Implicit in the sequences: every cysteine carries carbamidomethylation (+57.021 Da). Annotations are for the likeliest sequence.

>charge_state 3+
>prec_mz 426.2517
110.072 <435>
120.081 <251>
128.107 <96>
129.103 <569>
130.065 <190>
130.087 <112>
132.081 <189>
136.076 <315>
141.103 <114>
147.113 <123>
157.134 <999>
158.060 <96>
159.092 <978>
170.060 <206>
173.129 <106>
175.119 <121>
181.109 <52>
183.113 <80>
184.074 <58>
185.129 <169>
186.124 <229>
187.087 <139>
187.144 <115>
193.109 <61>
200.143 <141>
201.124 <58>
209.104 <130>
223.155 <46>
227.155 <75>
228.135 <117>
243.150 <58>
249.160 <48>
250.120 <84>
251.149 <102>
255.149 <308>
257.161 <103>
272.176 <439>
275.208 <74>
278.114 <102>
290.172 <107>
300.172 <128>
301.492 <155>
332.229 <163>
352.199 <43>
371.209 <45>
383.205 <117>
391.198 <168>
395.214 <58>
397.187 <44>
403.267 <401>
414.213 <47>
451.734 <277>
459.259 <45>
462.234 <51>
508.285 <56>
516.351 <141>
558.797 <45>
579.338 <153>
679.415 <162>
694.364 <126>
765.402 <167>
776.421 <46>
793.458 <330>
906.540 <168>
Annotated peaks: 147.113 (y(1)); 275.208 (y(2)); 332.229 (y(3)); 403.267 (y(4)); 516.351 (y(5)); 679.415 (y(6)); 793.458 (y(7)); 906.540 (y(8)); 185.129 (b(2)); 371.209 (b(3)); 129.103 (y(1)-H2O); 130.087 (y(1)-NH3); 157.134 (a(2)); 257.161 (int AGK); 391.198 (int LNY); 414.213 (int WLN); 462.234 (int NYLA); 136.076 (Y immonium); 159.092 (W immonium)
Peptide: ALWLNYLAGKK (confidence 99%)
Mods: none | Molecular formula: C62H97N15O14 | Calculated monoisotopic mass: 1275.7339 Da | Error: -0.5 ppm | Intensity explained: 47% | Bond coverage: 9 of 10 | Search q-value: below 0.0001 | Protein: Chalcone isomerase domain-containing protein (NCU01218, F5HHM6) | Residues: 351-361 | Species: Neurospora crassa | Order taken from the database: A1-L2

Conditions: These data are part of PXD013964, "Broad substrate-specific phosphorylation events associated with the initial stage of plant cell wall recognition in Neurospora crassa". The origin of the sample is Neurospora crassa. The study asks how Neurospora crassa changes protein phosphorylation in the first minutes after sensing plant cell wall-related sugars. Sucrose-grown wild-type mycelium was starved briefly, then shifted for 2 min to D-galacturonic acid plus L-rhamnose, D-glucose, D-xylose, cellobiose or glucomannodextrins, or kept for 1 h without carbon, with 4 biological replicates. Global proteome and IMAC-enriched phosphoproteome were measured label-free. Sample details: strain: FGSC 2489; genotype: wild type; medium: Vogel's salts, pre-grown on 2% sucrose; treatment: D-galacturonic acid + L-rhamnose; dose: 1 mM each; time: 2 minute. Cleavage enzyme: trypsin. Note that the instrument was Q Exactive.